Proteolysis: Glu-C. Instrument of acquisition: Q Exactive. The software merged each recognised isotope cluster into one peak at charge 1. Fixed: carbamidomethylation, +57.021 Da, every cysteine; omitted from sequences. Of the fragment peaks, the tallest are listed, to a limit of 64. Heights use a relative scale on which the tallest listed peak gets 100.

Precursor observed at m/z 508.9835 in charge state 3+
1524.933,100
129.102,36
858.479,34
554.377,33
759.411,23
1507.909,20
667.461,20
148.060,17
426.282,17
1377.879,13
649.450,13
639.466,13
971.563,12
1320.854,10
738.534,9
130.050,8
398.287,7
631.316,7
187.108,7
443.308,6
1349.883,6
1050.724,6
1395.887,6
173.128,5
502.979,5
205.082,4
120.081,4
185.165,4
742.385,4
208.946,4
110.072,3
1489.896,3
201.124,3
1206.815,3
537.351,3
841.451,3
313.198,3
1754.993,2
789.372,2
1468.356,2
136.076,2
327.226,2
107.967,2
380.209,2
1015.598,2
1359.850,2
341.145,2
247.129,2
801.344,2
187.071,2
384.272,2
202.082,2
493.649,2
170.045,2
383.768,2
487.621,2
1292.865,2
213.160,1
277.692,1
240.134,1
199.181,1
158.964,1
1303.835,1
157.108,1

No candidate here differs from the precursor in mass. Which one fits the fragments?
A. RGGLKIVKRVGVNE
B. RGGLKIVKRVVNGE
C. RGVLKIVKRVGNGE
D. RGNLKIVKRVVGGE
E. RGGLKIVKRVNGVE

C

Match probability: 99%
Fragment annotation:
y1-H2O 130.050
y1 148.060
internal VL-CO 185.165
y2-H2O 187.071
y2 205.082
internal VL 213.160
b5 2+ 277.692
b3 313.198
y7 2+ 380.209
b7 2+ 383.768
internal VKR 384.272
a4 398.287
b4 426.282
precursor-H2O 3+ 502.979
b5-NH3 537.351
b5 554.377
y6 631.316
a6 639.466
b6-H2O 649.450
b6 667.461
y7-NH3 742.385
y7 759.411
y8-NH3 841.451
y8 858.479
y9 971.563
b9 1050.724
b11 1206.815
a12 1292.865
b12-NH3 1303.835
b12 1320.854
a13 1349.883
b13 1377.879
precursor 1524.933